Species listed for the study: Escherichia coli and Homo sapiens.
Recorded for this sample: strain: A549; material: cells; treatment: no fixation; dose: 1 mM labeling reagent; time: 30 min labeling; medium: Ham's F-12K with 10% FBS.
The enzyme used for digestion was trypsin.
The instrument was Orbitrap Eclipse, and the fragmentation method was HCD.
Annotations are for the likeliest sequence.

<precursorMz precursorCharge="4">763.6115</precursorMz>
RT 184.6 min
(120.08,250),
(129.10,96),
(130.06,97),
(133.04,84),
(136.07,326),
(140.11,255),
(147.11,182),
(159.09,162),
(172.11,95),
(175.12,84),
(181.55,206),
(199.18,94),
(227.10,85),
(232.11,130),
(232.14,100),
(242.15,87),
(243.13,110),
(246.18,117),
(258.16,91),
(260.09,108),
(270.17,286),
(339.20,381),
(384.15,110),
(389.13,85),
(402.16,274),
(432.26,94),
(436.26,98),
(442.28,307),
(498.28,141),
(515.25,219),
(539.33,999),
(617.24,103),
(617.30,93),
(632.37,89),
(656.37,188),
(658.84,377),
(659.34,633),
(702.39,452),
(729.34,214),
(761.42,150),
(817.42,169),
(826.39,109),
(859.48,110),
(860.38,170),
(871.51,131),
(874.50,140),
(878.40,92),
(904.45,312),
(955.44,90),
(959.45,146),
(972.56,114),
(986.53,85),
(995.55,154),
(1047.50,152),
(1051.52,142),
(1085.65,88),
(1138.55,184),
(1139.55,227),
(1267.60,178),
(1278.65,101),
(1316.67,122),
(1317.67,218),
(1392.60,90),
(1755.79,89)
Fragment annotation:
539.33  y5
702.39  y6
339.20  int. PGK(prop)
136.07  immonium Y
904.45  y8
442.28  y4
270.17  y5++
402.16  b5
120.08  immonium F
1139.55  y10 iso1
515.25  b6
729.34  b8
1138.55  y10
1267.60  y11
860.38  b9
817.42  y7
959.45  b10
1051.52  y9
384.15  b5-H2O
260.09  b3
617.24  int. PMC(cam)VE
232.14  y2
436.26  int. PGK(prop)P
242.15  int. GK(prop)
389.13  int. PMC(cam)
133.04  immonium C(cam)
175.12  y1
Ranked matches:
- SGDAAIVDMVPGK(prop)PMC(cam)VESFSDYPPLGR (prob. 0.90)
Modifications: propionylation on K13 and carbamidomethylation on C16; Bonds covered: 16 of 27; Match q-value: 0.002; Precursor neutral mass: 3050.417 Da